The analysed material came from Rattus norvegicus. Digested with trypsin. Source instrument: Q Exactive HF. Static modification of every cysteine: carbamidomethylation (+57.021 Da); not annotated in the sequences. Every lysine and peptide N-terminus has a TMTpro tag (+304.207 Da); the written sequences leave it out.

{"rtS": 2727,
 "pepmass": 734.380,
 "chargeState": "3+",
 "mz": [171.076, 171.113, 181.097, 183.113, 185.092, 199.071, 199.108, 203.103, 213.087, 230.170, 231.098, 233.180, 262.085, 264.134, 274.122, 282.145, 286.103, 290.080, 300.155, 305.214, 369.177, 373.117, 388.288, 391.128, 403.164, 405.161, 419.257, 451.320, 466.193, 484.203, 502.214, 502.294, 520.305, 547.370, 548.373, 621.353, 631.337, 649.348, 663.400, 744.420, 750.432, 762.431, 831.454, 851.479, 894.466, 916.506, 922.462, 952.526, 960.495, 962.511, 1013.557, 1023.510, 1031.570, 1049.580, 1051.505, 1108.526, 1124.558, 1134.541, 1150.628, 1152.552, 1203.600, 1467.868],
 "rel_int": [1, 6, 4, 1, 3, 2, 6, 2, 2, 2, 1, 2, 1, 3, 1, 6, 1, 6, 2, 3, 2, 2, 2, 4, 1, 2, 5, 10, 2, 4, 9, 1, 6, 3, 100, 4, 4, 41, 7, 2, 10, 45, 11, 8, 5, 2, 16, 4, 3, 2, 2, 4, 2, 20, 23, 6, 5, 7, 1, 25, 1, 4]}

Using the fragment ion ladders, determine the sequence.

The precursor, m/z 734.380 with charge state 3+, has neutral mass 2200.118 Da.

y series | from C-terminus | start H2O + H+ (19.018):
y1 451.320: +432.302 = K(+304.21)
y2 548.373: +97.053 = P
y3 663.400: +115.027 = D
y4 750.432: +87.032 = S
y5 851.479: +101.047 = T
y6 952.526: +101.047 = T
y7 1049.580: +97.054 = P
y8 1150.628: +101.048 = T
Difference between MH+ and the last y ion: 1050.50 = a gap (residues unknown)

b series, N-terminal end first, starting from the mass of a proton (1.007):
b1 419.257: +418.250 = N with the terminal +304.21
b2 520.305: +101.048 = T
b3 649.348: +129.043 = E
b4 762.431: +113.083 = L/I
b5 922.462: +160.031 = C(+57.02)
b6 1051.505: +129.043 = E
b7 1152.552: +101.047 = T

The match is the peptide NTELCETPTTSDPK. Its calculated mass is 2200.118 Da. Telling L from I takes more than these masses.

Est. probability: 0.99
Labelled peaks:
451.320: y1
548.373: y2
663.400: y3
750.432: y4
851.479: y5
952.526: y6
1049.580: y7
1150.628: y8
419.257: b1
520.305: b2
649.348: b3
762.431: b4
922.462: b5
1051.505: b6
1152.552: b7
1031.570: y7-H2O
502.294: b2-H2O
631.337: b3-H2O
744.420: b4-H2O
1134.541: b7-H2O
621.353: a3
894.466: a5
1023.510: a6
1124.558: a7
171.113: int(TP-CO)
181.097: int(TP-H2O)
185.092: int(DP-CO)
199.108: int(TP)
203.103: int(TT)
213.087: int(DP)
231.098: int(TE)
262.085: int(CE-CO)
274.122: int(LC)
282.145: int(TPT-H2O)
290.080: int(CE)
300.155: int(TPT)
373.117: int(CET-H2O)
391.128: int(CET)
403.164: int(ELC)
405.161: int(TTSD)
502.214: int(PTTSD)
305.214: whole tag